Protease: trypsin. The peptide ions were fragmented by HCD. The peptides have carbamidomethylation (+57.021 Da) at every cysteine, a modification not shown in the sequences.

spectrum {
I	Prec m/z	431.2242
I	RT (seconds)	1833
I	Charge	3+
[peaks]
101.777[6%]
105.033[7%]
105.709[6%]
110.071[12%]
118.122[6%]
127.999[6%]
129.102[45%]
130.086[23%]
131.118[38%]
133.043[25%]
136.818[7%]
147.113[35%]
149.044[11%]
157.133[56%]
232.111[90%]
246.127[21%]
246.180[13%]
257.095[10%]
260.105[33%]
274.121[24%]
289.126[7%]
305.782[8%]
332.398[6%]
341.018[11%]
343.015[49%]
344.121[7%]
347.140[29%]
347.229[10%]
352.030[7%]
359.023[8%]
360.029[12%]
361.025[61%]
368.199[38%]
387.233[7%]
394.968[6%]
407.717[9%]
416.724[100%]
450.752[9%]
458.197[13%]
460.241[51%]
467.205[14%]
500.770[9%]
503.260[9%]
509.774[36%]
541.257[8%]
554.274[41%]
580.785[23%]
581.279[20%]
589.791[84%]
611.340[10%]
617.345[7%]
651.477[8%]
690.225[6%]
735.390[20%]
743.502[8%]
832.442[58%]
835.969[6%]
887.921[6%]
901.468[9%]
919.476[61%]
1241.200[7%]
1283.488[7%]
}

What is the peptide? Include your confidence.
ICVSPHNHTVK, 99%

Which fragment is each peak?
- imm. H, 110.071
- y1-H2O, 129.102
- y1-NH3, 130.086
- imm. C(cam), 133.043
- y1, 147.113
- CV-CO internal, 232.111
- a2, 246.127
- y2, 246.180
- CV internal, 260.105
- b2, 274.121
- CVS internal, 347.140
- y3, 347.229
- y6++, 368.199
- y7-H2O++, 407.717
- y7++, 416.724
- y8++, 460.241
- y9-H2O++, 500.770
- y9++, 509.774
- y10-H2O++, 580.785
- y10-NH3++, 581.279
- y10++, 589.791
- y6, 735.390
- y7, 832.442
- y8-H2O, 901.468
- y8, 919.476

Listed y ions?
y1, y2, y3, y6, y7, y8, y9 and y10.